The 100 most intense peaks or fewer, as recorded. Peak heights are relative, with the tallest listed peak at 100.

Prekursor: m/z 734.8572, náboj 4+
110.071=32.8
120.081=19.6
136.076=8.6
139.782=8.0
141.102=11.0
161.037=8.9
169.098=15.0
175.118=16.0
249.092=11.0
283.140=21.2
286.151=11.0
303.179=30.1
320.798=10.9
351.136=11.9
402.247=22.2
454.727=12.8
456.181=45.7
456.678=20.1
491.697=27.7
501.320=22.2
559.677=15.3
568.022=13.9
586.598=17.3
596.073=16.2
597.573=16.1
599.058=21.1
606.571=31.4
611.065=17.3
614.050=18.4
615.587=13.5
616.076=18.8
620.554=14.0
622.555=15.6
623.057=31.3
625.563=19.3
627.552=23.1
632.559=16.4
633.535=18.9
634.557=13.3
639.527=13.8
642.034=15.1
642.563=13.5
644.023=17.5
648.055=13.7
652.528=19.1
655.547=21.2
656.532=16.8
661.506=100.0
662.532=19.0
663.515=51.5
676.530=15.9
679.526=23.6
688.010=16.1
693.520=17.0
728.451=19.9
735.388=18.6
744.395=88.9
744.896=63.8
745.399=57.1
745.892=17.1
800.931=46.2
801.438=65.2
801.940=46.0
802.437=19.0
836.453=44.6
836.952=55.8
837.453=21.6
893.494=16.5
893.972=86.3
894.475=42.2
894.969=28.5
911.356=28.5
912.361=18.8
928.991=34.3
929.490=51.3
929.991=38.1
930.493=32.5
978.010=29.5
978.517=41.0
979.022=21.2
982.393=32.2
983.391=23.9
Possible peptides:
1. TM(ox)HC(cam)HLDAPAN(deam)AISVC(cam)RDAAQVVVAGR (0.95)
Molecular formula: C120H198N40O40S3 | Error: +5.0 ppm | Bond coverage: 13 of 26 | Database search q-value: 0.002 | Organism: Homo sapiens | Neutral mass: 2935.400 Da | Stretches of unproven order: T1-M2, H3-D7, S14-A20, Q21-V22, A25-G26
Marked peaks: 110.071 imm H, 175.118 y1+, 249.092 b2+, 286.151 y3-NH3+, 303.179 y3+, 402.247 y4+, 456.181 b7++, 456.678 b7++ M+1, 491.697 b8++, 501.320 y5+, 728.451 y7+, 744.395 y14++, 744.896 y14++ M+1, 745.399 y14++ M+2, 800.931 y15++, 801.438 y15++ M+1, 801.940 y15++ M+2, 802.437 y15++ M+3, 836.453 y16++, 836.952 y16++ M+1, 837.453 y16++ M+2, 893.972 y17++, 894.475 y17++ M+1, 894.969 y17++ M+2, 911.356 b7+, 912.361 b7+ M+1, 929.490 y18++, 929.991 y18++ M+1, 930.493 y18++ M+2, 978.010 y19++, 978.517 y19++ M+1, 979.022 y19++ M+2, 982.393 b8+, 983.391 b8+ M+1

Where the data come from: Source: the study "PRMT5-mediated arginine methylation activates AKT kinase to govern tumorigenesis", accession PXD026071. The biological source of the sample is Homo sapiens. Sample details: strain: HEK293T; material: cells; genotype: HA-AKT1 overexpression; time: 48 h post transfection; extract: HA immunoprecipitation, AKT1 gel band. Proteins were cut into peptides with trypsin. Note that the data were acquired on Orbitrap Fusion Lumos with HCD fragmentation.